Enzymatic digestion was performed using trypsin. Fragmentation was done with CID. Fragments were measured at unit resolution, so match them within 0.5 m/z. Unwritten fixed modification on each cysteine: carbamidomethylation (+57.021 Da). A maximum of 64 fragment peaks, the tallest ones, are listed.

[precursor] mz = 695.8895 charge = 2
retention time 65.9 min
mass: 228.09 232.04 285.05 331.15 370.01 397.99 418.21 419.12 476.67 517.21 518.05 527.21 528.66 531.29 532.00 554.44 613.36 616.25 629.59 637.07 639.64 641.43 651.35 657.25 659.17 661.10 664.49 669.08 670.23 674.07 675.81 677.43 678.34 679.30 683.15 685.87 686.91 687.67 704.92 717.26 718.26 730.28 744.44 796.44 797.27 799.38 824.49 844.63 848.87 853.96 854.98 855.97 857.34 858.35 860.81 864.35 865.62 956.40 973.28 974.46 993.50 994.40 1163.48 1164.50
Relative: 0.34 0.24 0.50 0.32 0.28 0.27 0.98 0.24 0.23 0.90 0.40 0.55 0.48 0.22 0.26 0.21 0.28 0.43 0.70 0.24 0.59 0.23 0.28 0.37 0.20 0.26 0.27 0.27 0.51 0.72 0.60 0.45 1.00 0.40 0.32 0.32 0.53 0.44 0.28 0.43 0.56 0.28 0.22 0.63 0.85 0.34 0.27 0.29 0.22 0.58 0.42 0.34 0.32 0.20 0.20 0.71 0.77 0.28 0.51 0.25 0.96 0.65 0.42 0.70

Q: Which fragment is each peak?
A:
228.09 → b2
232.04 → y2
285.05 → b3
331.15 → y3
370.01 → a4
397.99 → b4
418.21 → y4
419.12 → y4 M+1
517.21 → y5
518.05 → y5 M+1
527.21 → b5
616.25 → y6
674.07 → b6
686.91 → parent-H2O 2+
717.26 → y7
864.35 → y8
956.40 → b9-NH3
973.28 → b9
974.46 → b9 M+1
993.50 → y9
994.40 → y9 M+1
1163.48 → y11

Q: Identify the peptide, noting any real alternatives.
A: NLGLEFTVVSVGR
Probability: 99%